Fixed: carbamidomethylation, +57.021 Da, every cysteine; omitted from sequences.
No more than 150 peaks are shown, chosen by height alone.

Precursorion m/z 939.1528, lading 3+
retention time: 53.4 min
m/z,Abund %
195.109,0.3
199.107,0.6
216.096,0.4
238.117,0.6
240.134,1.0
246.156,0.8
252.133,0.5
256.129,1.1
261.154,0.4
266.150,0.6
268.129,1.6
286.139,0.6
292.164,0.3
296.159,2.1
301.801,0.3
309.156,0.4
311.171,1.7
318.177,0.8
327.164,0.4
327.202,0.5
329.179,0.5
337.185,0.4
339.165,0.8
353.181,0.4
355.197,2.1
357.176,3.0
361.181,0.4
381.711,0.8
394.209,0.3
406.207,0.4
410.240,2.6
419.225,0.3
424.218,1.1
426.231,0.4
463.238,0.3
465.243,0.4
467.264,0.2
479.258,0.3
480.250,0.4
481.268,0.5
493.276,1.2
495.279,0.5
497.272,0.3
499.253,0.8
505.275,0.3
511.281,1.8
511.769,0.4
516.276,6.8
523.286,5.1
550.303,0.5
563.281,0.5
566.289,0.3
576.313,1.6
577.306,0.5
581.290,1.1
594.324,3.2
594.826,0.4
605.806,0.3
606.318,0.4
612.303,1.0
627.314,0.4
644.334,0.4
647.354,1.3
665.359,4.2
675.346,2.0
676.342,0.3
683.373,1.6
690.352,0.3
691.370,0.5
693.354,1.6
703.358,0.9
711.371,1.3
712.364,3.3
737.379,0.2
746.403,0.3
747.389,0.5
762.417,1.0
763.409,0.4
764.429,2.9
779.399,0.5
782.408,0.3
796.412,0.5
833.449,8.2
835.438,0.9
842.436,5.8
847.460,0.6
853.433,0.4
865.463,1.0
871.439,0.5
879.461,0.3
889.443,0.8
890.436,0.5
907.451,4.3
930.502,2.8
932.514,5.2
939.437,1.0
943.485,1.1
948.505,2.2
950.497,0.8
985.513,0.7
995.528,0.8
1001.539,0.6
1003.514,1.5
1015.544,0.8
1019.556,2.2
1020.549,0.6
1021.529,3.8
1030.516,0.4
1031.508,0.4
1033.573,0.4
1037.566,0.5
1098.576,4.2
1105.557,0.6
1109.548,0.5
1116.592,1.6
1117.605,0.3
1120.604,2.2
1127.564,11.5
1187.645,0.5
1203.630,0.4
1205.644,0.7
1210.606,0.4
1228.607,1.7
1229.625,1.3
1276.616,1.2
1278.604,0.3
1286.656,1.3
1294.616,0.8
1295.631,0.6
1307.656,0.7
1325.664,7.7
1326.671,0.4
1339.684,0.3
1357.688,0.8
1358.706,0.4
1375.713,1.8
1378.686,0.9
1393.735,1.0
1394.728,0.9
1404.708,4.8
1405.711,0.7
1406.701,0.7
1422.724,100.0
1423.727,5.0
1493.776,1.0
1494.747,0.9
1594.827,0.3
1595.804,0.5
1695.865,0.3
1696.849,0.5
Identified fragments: 261.154 y2 +NK, 318.177 y3 +G, 419.225 y4 +T, 516.276 y5 +P, 644.334 y6 +Q, 842.436 y8 +PT, 943.485 y9 +T, 1030.516 y10 +S, 1127.564 y11 +P, 1228.607 y12 +T, 1325.664 y13 +P, 1422.724 y14 +P, 1493.776 y15 +A, 747.389 y15++, 1594.827 y16 +T, 1695.865 y17 +T, 286.139 b3 +STP, 357.176 b4 +A, 612.303 b7 +PSA, 711.371 b8 +V, 879.461 b10 +PA, 950.497 b11 +A, 1021.529 b12 +A, 1120.604 b13 +V, 1393.735 b16 +TTA, 499.253 y5-NH3, 627.314 y6-NH3, 463.238 y9-H2O++, 1109.548 y11-H2O, 1210.606 y12-H2O, 605.806 y12-H2O++, 1307.656 y13-H2O, 1404.708 y14-H2O, 703.358 y14-NH3++, 889.443 y18-NH3++, 995.528 y21-H2O++, 268.129 b3-H2O, 339.165 b4-H2O, 693.354 b8-H2O, 1003.514 b12-H2O, 1203.630 b14-H2O, 1375.713 b16-H2O, 329.179 a4, 683.373 a8, 199.107 internal TP, 238.117 internal APS-H2O, 240.134 internal PAA, 256.129 internal APS, 266.150 internal PAP, 296.159 internal PPT, 309.156 internal PTQ-H2O, 311.171 internal PAAA, 327.164 internal PTQ, 353.181 internal PAPS, 355.197 internal PSAV, 410.240 internal PAAAV, 424.218 internal PTQP, 523.286 internal PAPSAV, 581.290 internal PPTPST, 1326.671 y13 isotope, 1394.728 b16 isotope, 1405.711 y14-H2O isotope, 1423.727 y14 isotope
Proposed sequence: STPAPSAVPAAAVTTAPPTPSTPTQPTGNK - probable
Modifications: none; Formula: C122H199N33O43; Error: -1.2 ppm; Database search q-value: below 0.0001; Taxon: Sordaria macrospora

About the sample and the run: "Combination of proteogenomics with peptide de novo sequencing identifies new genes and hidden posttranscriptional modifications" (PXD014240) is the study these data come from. The sample analysed here came from Sordaria macrospora. Recorded for this sample: strain: R19027 (wild type); genotype: wild type; genome: PRJNA391581; material: mycelium; time: 7 days; medium: BMM liquid medium; method: trypsin digestion, pH 8. The protease here was trypsin.